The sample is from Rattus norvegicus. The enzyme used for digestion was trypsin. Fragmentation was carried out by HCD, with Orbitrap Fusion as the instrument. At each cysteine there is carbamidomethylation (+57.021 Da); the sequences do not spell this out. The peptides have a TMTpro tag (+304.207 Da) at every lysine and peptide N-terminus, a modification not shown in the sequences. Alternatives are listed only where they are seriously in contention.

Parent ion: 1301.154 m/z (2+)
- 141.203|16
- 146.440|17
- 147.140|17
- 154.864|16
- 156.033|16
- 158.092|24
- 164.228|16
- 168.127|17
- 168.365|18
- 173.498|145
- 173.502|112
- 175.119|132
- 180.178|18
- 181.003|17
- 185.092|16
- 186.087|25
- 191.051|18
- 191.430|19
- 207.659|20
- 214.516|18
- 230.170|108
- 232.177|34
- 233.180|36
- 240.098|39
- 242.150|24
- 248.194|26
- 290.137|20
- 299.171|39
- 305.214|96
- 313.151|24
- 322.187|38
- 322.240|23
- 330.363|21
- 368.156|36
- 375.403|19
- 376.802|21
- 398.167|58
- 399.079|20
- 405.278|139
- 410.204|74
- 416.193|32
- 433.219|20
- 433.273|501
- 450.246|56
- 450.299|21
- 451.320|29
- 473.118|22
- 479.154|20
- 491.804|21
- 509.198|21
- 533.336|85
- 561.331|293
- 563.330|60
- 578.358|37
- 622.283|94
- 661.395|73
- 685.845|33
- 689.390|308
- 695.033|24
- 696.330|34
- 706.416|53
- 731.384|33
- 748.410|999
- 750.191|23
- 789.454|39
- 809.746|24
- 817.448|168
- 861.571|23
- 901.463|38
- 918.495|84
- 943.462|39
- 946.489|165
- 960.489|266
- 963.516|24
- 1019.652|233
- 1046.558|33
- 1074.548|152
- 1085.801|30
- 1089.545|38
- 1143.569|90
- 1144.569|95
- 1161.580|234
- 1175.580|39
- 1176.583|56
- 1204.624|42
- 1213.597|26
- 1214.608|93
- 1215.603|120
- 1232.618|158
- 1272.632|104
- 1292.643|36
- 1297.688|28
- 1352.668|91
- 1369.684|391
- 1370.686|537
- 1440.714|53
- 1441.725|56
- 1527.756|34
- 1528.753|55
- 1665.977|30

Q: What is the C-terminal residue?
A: Arginine (R)

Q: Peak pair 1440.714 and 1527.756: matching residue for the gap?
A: Gap of 87.042 observed, consistent with residue mass 87.032 for serine (S).

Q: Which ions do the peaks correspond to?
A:
y6: 748.410
y12 isotope: 1370.686
b1: 433.273
y12: 1369.684
b3: 689.390
b2: 561.331
y8: 960.489
b7: 1161.580
b4: 817.448
b5: 946.489
b8: 1232.618
b6: 1074.548
a1: 405.278
y1: 175.119
b8-H2O isotope: 1215.603
y11: 1272.632
cleaved tag: 305.214
b7-H2O isotope: 1144.569
internal-PPSQPD: 622.283
b8-H2O: 1214.608
y12-NH3: 1352.668
b7-H2O: 1143.569
a2: 533.336
a5: 918.495
internal-PPSQ: 410.204
a3: 661.395
y4: 563.330
internal-QPDG: 398.167
y13 isotope: 1441.725
y3: 450.246
y10 isotope: 1176.583
y14 isotope: 1528.753
y13: 1440.714
a8: 1204.624
y10: 1175.580
internal-GQL: 299.171
a4: 789.454
y8-NH3: 943.462
y2: 322.187
p-NH3²⁺: 1292.643
y14: 1527.756
a6: 1046.558
y6-NH3: 731.384
internal-GQ: 186.087
internal-QL: 242.150
y1-NH3: 158.092
internal-PSQ: 313.151
y3-NH3: 433.219
internal-PS: 185.092

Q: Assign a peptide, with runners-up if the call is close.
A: QQQQEQSAPPSQPDGQLQFR (confidence 99%)

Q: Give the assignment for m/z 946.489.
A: m/z 946.489 is due to b5, that is, the first 5 residues (QQQQE), charge 1+.

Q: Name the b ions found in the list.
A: b1, b2, b3, b4, b5, b6, b7 and b8.

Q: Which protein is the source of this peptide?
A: Nucleobindin-1 (Nucb1, Q63083), residues 400 to 419.